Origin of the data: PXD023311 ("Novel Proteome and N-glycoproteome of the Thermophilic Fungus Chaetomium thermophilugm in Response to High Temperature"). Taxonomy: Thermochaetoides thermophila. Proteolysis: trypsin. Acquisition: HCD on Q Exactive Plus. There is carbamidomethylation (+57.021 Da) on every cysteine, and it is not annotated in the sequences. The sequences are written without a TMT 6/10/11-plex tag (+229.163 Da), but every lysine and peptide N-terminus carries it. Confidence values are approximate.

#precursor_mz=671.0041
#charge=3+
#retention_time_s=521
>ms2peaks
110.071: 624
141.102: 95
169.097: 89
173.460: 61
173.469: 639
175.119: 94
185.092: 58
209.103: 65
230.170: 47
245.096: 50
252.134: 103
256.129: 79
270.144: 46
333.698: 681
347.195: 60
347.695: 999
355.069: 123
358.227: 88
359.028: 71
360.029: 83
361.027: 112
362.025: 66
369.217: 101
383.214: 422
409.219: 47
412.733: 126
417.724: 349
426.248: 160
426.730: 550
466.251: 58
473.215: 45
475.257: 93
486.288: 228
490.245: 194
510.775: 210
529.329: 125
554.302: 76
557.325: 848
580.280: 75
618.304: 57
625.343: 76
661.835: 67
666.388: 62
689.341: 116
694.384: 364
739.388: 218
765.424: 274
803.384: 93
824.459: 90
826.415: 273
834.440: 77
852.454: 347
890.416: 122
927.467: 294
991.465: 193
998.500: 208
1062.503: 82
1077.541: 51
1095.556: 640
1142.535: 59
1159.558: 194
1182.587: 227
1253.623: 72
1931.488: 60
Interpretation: QQAHASPATSNAQPM[+15.9949]AR [99%]
Modifications: oxidation on M15; Formula: C79[13C]4H136N27[15N]O28S; Calculated mass: 2009.9904 Da; Mass error: +0.0 ppm; Matched intensity: 82%; Backbone bonds with an ion: 14 of 16; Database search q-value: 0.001; From protein: General negative regulator of transcription subunit 4 (CTHT_0043390, G0S8U0); Residues: 267-283; Taxon: Chaetomium thermophilum; Measured neutral mass: 2009.990 Da; Order not shown by the fragments: P14-A16
Annotated peaks: 110.071 -> Imm-H; 141.102 -> int(PA-28); 169.097 -> int(PA); 175.119 -> y1; 185.092 -> int(SP); 209.103 -> int(AH); 230.170 -> tag ion; 245.096 -> int(PM[+15.9949]); 252.134 -> int(PAT-18); 256.129 -> int(ASP); 270.144 -> int(PAT); 347.695 -> b4^2+; 358.227 -> b1; 383.214 -> b5^2+; 417.724 -> b6-18^2+; 426.248 -> y4-64; 426.730 -> b6^2+; 466.251 -> b7-18^2+; 473.215 -> y4-17; 475.257 -> b7^2+; 486.288 -> b2; 490.245 -> y4; 510.775 -> b8^2+; 529.329 -> a3; 554.302 -> y5-64; 557.325 -> b3; 580.280 -> y11^2+; 618.304 -> y5; 625.343 -> y6-64; 661.835 -> b11^2+; 666.388 -> a4; 689.341 -> y6; 694.384 -> b4; 739.388 -> y7-64; 765.424 -> b5; 803.384 -> y7; 824.459 -> a6; 826.415 -> y8-64; 834.440 -> b6-18; 852.454 -> b6; 890.416 -> y8; 927.467 -> y9-64; 991.465 -> y9; 998.500 -> y10-64; 1062.503 -> y10; 1095.556 -> y11-64; 1142.535 -> y11-17; 1159.558 -> y11; 1182.587 -> y12-64; 1253.623 -> y13-64